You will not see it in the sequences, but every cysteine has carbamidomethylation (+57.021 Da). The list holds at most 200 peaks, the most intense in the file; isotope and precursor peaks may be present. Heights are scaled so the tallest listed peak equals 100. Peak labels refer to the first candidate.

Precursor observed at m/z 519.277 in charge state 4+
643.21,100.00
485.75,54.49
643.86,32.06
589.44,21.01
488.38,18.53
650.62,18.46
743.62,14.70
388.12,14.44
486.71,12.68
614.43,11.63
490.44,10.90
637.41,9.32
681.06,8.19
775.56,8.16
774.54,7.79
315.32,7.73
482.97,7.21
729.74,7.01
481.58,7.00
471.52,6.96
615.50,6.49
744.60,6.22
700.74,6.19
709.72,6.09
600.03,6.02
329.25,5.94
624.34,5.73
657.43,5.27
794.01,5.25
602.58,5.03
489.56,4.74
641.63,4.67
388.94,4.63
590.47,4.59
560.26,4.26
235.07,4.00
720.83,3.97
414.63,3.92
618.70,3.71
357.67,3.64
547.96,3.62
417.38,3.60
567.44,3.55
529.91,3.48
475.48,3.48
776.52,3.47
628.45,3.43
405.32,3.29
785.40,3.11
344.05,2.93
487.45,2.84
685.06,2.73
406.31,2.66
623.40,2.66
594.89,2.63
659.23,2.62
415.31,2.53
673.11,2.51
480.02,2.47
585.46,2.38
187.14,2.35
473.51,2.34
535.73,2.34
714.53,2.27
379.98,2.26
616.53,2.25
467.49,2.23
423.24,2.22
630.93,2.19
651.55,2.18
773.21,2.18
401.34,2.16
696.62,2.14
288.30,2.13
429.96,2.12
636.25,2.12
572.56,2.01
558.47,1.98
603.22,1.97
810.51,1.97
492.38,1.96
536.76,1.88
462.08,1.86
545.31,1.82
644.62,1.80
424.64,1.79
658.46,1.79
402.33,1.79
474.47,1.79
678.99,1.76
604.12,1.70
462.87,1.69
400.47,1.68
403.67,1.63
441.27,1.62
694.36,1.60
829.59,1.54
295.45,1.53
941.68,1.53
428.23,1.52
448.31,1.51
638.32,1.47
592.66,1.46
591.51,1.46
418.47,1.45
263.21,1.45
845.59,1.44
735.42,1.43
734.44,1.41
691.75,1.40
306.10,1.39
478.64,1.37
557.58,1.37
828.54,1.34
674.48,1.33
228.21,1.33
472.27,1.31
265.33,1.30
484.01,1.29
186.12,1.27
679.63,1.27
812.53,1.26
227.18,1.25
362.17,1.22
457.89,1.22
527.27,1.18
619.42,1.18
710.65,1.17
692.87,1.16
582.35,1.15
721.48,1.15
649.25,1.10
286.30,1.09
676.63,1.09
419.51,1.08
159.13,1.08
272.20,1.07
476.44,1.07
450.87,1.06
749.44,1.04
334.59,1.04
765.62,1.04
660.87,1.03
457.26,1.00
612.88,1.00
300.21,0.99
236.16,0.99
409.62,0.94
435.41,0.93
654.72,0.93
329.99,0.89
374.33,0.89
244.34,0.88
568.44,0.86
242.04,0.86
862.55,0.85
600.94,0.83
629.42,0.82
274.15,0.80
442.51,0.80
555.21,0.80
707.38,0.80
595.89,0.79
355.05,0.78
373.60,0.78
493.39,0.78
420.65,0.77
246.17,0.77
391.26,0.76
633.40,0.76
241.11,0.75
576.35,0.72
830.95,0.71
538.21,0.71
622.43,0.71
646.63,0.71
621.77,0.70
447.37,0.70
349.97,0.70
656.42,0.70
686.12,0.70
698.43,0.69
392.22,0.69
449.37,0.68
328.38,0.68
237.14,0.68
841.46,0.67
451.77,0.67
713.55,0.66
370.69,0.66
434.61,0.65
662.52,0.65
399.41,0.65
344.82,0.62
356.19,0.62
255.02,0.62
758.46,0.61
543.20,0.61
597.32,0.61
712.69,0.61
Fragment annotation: {"589.44": "y6", "488.38": "y5", "650.62": "b12(2+)", "743.62": "b13(2+)", "388.12": "y7(2+)", "681.06": "y12(2+)", "775.56": "y7", "657.43": "b6", "489.56": "y5 iso1", "590.47": "y6 iso1", "417.38": "y4", "776.52": "y7 iso1", "714.53": "b7", "658.46": "b6 iso1"}
Assignment: GRVTGWGNLKETWTANVGK
Confidence: 0.99
Modified residues: none
Monoisotopic mass: 2073.0756 Da
Intensity explained: 18%
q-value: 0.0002
Organism: Homo sapiens

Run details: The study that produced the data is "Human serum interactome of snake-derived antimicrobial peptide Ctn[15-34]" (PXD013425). The sample was prepared from Homo sapiens. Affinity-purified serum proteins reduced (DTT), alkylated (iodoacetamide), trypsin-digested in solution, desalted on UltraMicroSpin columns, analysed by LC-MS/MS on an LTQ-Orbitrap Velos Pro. The peptides come from proteins digested with trypsin. Run on LTQ Orbitrap Velos, fragmented with CID. Fragments were measured at unit resolution, so match them within 0.5 m/z.